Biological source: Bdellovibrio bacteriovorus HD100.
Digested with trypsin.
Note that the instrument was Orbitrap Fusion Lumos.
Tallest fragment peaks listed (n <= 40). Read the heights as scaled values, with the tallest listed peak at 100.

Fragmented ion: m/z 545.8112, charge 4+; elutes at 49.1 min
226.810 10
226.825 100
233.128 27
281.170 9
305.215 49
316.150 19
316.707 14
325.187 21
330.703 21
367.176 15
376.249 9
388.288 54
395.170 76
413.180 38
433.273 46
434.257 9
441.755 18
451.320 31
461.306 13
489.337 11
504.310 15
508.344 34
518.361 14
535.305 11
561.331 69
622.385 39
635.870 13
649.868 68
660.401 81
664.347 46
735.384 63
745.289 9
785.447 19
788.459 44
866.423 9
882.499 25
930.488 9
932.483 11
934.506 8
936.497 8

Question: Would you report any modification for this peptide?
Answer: Yes. Modification entry: a TMTpro tag on the N-terminus, a TMTpro tag on K6 and a TMTpro tag on K11.

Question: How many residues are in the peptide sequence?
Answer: Length: 11 residues.

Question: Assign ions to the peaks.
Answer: y1 = 451.320, y2 = 508.344, y3 = 622.385, y4 = 785.447, y5 = 882.499, y5^2+ = 441.755, b1 = 434.257, b2 = 535.305, b3 = 664.347, b4 = 735.384, b5 = 866.423, b6^2+ = 649.868, intact tag = 305.215

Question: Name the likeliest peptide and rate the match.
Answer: [TMTpro]-ETEAMK[TMTpro]PYNGK[TMTpro] (prob. 99%)